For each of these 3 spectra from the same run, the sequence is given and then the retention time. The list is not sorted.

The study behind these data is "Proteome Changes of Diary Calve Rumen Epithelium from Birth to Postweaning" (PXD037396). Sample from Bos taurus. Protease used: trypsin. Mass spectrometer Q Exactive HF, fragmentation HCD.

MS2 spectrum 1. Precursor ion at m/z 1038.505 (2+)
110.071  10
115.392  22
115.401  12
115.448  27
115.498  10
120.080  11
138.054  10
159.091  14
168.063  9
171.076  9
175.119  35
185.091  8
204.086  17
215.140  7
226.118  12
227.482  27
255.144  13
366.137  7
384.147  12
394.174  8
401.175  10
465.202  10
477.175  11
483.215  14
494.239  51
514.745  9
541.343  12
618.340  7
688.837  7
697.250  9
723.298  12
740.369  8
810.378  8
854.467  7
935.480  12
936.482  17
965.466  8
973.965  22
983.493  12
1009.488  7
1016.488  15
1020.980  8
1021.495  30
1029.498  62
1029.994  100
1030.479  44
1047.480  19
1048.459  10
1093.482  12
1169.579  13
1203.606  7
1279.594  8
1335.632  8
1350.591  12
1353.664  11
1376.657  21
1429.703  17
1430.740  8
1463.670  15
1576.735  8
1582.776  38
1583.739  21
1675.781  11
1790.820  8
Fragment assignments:
1029.994  precursor-17^2+
1029.498  precursor-18^2+
494.239  y4
1582.776  b13
175.119  y1
973.965  y16^2+
1463.670  y12
483.215  b4-17
723.298  y6
1093.482  y9
384.147  b3-17
983.493  b8
1350.591  y11
401.175  b3
1576.735  y13
1790.820  y15
965.466  y16-17^2+
854.467  b7
Candidate: ERDVILQELQENDTSMR
Match confidence: 99%
Alternatives: none found
Elution time: 41.6 minutes

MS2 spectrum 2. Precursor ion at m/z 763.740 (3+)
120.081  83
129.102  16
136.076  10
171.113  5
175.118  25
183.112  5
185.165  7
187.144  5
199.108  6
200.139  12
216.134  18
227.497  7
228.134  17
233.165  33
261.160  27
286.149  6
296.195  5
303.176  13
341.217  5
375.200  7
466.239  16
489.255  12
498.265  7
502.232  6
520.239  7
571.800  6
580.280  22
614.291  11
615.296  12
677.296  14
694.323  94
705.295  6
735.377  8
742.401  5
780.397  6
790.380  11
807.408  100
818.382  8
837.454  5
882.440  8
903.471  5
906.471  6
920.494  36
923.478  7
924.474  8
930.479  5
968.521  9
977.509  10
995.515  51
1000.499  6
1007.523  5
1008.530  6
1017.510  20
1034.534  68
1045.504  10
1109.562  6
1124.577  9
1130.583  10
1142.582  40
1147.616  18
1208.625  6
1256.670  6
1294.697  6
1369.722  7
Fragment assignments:
807.408  y6
694.323  y5
120.081  Imm-F
1034.534  y8
995.515  b9
1142.582  b10
920.494  y7
233.165  a2
261.160  b2
175.118  y1
580.280  y4
1017.510  y8-17
1147.616  y9
216.134  SK internal
228.134  LN internal
466.239  y3
677.296  y5-17
303.176  y2
200.139  LN-28 internal
489.255  b9-18^2+
790.380  y6-17
977.509  b9-18
136.076  Imm-Y
1130.583  y9-17
1124.577  b10-18
924.474  b8
498.265  b9^2+
1369.722  b12
520.239  PTYSA internal
375.200  FLN internal
1294.697  y10
571.800  b10^2+
199.108  PT internal
906.471  b8-18
286.149  y2-17
171.113  PT-28 internal
837.454  b7
903.471  y7-17
341.217  LNL internal
Candidate: LFSKPTYSAFLNLLNNYQR
Match confidence: 99%
Alternatives: none found
Elution time: 54.0 minutes

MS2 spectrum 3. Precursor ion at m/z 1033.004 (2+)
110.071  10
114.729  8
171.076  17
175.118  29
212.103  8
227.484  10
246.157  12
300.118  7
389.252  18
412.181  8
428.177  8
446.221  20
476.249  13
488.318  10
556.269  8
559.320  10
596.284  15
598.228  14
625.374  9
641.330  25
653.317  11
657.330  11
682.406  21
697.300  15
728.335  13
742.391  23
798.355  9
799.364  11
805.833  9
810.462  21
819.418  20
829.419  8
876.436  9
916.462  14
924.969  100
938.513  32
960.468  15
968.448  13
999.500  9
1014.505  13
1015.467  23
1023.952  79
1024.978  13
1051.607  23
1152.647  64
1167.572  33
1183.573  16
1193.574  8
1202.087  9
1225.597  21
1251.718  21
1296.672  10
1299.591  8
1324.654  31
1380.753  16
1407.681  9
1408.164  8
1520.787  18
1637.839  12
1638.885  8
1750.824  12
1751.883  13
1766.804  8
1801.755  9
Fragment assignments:
924.969  y17^2+
1152.647  y10
938.513  y8
175.118  y1
1051.607  y9
1251.718  y11
682.406  y6
810.462  y7
819.418  y14^2+
389.252  y3
1380.753  y12
598.228  PGGPC[Carbamidomethyl]E internal
916.462  y17-17^2+
1751.883  y16
1637.839  y14
110.071  Imm-H
488.318  y4
625.374  y5
876.436  y16^2+
212.103  PGG internal
428.177  b5
Candidate: ESPGGPC[Carbamidomethyl]EVTLQQGHVTLR
Match confidence: 99%
Alternatives: none found
Elution time: 31.0 minutes